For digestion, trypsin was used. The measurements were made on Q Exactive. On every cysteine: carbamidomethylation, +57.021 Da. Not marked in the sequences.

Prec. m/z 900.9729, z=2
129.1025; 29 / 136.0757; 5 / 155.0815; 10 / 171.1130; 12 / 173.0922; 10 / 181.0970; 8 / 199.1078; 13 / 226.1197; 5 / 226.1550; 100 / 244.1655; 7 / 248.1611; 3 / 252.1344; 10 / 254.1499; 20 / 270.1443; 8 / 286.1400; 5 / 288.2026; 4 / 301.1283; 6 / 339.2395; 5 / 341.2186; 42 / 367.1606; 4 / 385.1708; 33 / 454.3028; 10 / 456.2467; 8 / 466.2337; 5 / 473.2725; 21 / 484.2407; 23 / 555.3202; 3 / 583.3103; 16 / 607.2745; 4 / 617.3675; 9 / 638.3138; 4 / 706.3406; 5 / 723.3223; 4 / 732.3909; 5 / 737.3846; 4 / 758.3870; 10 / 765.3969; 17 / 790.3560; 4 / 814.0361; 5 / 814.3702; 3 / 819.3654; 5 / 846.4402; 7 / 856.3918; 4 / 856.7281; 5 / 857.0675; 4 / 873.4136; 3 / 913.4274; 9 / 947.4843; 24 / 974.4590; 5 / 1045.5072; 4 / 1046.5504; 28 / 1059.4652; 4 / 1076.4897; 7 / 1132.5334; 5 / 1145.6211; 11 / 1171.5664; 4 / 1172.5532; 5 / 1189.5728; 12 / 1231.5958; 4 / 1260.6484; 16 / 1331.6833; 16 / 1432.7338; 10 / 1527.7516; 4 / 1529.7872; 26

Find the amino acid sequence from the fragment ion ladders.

The precursor at m/z 900.9729, charge 2+, has a neutral mass of 1799.931 Da.

With water plus a proton (19.018) as the starting point, the y ladder from the C-terminus reads:
y2 244.1655: +225.1477 = a gap that fits K + P (order open)
y3 341.2186: +97.0531 = P
y4 454.3028: +113.0842 = L/I
y5 617.3675: +163.0647 = Y
y6 732.3909: +115.0234 = D
y7 846.4402: +114.0493 = N
y8 947.4843: +101.0441 = T
y9 1046.5504: +99.0661 = V
y10 1145.6211: +99.0707 = V
y11 1260.6484: +115.0273 = D
y12 1331.6833: +71.0349 = A
y13 1432.7338: +101.0505 = T
y14 1529.7872: +97.0534 = P
Difference between MH+ and the last y ion: 271.15 = an unread stretch

Together the steps give {271.15}PTADVVTNDYLP{225.1477}, with each open stretch written as its mass. Any L could be I.

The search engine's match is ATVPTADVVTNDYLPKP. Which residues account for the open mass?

The gap of 271.15 is ATV, calculated 271.153.
The gap of 225.1477 is KP, calculated 225.148.
Whole peptide: calculated 1799.931 Da, measured 1799.931.

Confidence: secure, 99%
Peak assignments: 136.0757 imm(Y) | 155.0815 b2-H2O | 173.0922 b2 | 226.1550 y2-H2O | 244.1655 y2 | 252.1344 int PTA-H2O | 254.1499 b3-H2O | 270.1443 int PTA | 286.1400 int ADV | 339.2395 int LPK | 341.2186 y3 | 385.1708 int PTAD | 454.3028 y4 | 484.2407 int PTADV | 583.3103 int PTADVV | 617.3675 y5 | 638.3138 b7-H2O | 732.3909 y6 | 737.3846 b8-H2O | 765.3969 y14 2+ | 846.4402 y7 | 947.4843 y8 | 1046.5504 y9 | 1145.6211 y10 | 1260.6484 y11 | 1331.6833 y12 | 1432.7338 y13 | 1529.7872 y14